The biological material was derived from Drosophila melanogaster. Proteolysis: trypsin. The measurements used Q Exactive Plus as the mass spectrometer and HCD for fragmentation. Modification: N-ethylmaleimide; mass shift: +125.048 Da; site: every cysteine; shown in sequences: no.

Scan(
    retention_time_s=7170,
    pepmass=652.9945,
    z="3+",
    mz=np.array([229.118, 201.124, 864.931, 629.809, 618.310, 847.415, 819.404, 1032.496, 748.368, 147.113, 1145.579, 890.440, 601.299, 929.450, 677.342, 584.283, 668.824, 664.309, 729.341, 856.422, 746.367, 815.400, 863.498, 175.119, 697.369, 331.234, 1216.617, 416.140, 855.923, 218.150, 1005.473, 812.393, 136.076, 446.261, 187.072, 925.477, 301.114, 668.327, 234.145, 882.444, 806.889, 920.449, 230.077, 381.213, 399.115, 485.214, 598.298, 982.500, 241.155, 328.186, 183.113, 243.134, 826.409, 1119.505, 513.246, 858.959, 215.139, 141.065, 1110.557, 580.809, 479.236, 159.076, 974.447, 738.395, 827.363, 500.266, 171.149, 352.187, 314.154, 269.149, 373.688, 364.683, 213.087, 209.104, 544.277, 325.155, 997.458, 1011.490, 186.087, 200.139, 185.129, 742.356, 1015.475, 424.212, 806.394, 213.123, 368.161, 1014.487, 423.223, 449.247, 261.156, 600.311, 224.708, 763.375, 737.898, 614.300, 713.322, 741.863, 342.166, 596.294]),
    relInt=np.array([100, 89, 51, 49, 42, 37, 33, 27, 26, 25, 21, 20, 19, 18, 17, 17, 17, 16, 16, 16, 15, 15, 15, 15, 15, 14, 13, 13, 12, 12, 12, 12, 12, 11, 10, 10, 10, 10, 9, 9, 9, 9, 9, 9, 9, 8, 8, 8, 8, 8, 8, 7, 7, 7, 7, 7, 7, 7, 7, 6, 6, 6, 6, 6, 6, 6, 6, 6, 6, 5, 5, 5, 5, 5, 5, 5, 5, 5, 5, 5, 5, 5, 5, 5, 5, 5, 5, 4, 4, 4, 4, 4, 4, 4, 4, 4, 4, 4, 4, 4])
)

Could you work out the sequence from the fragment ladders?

The precursor m/z of 652.9945 at charge 3+ translates to a neutral mass of 1955.962 Da.

y series (read from the C-terminus; start 19.018, water plus a proton):
y1 147.113: +128.095 = K
y2 218.150: +71.037 = A
y3 331.234: +113.084 = L/I
y4 446.261: +115.027 = D
y6 618.310: +172.049 = a gap, perhaps D + G
y7 746.367: +128.057 = Q
y8 847.415: +101.048 = T
y10 1032.496: +185.081 = a gap, perhaps A + N, or G + Q
y11 1145.579: +113.083 = L/I
y12 1216.617: +71.038 = A
Beyond the last y ion, up to the whole peptide (MH+): 740.35 = an unresolved gap

We read the b series from the N-terminus, starting from a proton (1.007):
b2 229.118: +228.111 = a gap, perhaps D + L/I, or E + V, or M + P
b3 328.186: +99.068 = V
b(n) 812.393: +484.207 = an unresolved gap
b(n) 925.477: +113.084 = L/I
b(n) 982.500: +57.023 = G
b(n) 1110.557: +128.057 = Q

Across the two ladders, b 328.186 to the complement of y 1216.617: 413.17 = an unresolved gap

The steps fix {228.111}V{413.17}ALGQTQ{172.049}DLAK, where a mass stands for residues that they leave open. Read L as L or I.

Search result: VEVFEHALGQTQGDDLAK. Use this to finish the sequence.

228.111 = VE (calculated 228.111)
413.17 = FEH (calculated 413.170)
172.049 = GD (calculated 172.048)
Its calculated mass is 1955.959 Da, and the precursor gives 1955.962.

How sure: very high, 99%
Peak labels: y1 (147.113), y2 (218.150), y3 (331.234), y4 (446.261), y6 (618.310), y7 (746.367), y7^2+ (373.688), y8 (847.415), y8^2+ (424.212), y10 (1032.496), y11 (1145.579), y12 (1216.617), y13^2+ (677.342), y14^2+ (741.863), y15^2+ (815.400), y16^2+ (864.931), y17^2+ (929.450), b2 (229.118), b3 (328.186), b7 (812.393), b8 (925.477), b9 (982.500), b10 (1110.557), y2-H2O (200.139), y7-NH3 (729.341), y7-H2O^2+ (364.683), y9-H2O^2+ (479.236), y10-H2O (1014.487), y10-NH3 (1015.475), y13-NH3^2+ (668.824), y15-H2O^2+ (806.394), y15-NH3^2+ (806.889), y16-H2O^2+ (855.923), y16-NH3^2+ (856.422), y17-H2O^2+ (920.449), a2 (201.124), int AL (185.129), int GQ (186.087), int HA (209.104), int QGD (301.114), int QGDD (416.140), int FEHA (485.214), int VFEH (513.246)